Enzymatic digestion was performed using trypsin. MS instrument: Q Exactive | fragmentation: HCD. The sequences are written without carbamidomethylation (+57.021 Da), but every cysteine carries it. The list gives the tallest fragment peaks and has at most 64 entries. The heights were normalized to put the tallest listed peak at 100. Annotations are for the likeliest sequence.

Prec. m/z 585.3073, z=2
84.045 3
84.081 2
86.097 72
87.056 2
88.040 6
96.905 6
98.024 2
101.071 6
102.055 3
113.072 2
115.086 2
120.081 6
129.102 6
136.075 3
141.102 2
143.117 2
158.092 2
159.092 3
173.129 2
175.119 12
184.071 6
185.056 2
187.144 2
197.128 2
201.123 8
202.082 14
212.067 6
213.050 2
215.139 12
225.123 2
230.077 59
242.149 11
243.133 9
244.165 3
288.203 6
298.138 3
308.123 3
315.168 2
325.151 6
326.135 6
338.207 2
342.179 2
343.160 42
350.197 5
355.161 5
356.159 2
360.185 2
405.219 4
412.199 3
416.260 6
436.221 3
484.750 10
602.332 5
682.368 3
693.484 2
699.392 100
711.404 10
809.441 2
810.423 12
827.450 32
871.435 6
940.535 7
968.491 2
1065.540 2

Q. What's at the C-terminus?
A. R, arginine.

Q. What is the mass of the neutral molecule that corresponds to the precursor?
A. Computed: 1168.600 Da. Method: (m/z − 1.00728) × 2.

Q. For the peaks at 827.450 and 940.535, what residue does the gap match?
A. Difference 113.085, in line with leucine or isoleucine (L/I) (residue mass 113.084).

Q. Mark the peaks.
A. 699.392 (y5), 86.097 (immonium L/I), 230.077 (b2), 343.160 (b3), 827.450 (y6), 202.082 (a2), 175.119 (y1), 810.423 (y6-17), 242.149 (internal IQ), 940.535 (y7), 88.040 (immonium D), 325.151 (b3-18), 288.203 (y2), 416.260 (y3), 101.071 (immonium Q), 212.067 (b2-18), 326.135 (b3-17), 350.197 (y5(2+)), 84.045 (immonium Q-17), 682.368 (y5-17), 412.199 (internal QPW), 159.092 (immonium W), 87.056 (a1), 213.050 (b2-17), 315.168 (a3), 158.092 (y1-17)

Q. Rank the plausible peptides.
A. NDIQPWQLR
Confidence: high